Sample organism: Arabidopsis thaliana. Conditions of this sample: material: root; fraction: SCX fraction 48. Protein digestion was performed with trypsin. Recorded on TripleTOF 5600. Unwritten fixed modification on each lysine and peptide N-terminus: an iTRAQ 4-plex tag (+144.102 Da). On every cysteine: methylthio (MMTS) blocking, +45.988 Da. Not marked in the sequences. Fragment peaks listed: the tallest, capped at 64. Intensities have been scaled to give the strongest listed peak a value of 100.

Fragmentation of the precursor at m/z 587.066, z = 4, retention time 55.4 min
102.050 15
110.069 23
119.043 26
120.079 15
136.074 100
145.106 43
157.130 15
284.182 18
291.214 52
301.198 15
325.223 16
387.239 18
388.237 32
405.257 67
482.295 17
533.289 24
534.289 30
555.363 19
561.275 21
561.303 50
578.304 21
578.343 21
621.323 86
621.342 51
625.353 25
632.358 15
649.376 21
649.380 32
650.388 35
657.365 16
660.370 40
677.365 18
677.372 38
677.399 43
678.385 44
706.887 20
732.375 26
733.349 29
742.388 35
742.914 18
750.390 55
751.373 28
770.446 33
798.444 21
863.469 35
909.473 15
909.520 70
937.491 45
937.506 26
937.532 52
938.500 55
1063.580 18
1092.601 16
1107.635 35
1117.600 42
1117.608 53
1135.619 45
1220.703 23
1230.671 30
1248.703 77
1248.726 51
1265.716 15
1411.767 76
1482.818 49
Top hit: RYNVPYPTLYAIESENK
Est. probability: 99%
Mods: only the fixed ones
Chemical formula: C102[13C]6H165N25[15N]2O31
Calculated mass: 2344.2307 Da
Share of listed intensity explained: 49%
Bond coverage: 10 of 16
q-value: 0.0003
Neutral mass: 2344.235 Da
Order not fixed by the main ion series: R1-V4, P5-Y6, P7-T8, S14-E15
Interpreted peaks:
- imm(Y), 136.074
- y4+, 621.323
- b9+, 1248.703
- b10+, 1411.767
- a6+, 909.520
- y2+, 405.257
- y5+, 750.390
- y1+, 291.214
- b3-NH3+, 561.303
- b11+, 1482.818
- b8+, 1135.619
- b4+, 677.399
- b8-H2O+, 1117.600
- b4-NH3+, 660.370
- y6+, 863.469
- y2-NH3+, 388.237
- b9-H2O+, 1230.671
- y5-NH3+, 733.349
- y5-H2O+, 732.375
- b6+, 937.506
- a9+, 1220.703
- b12++, 798.444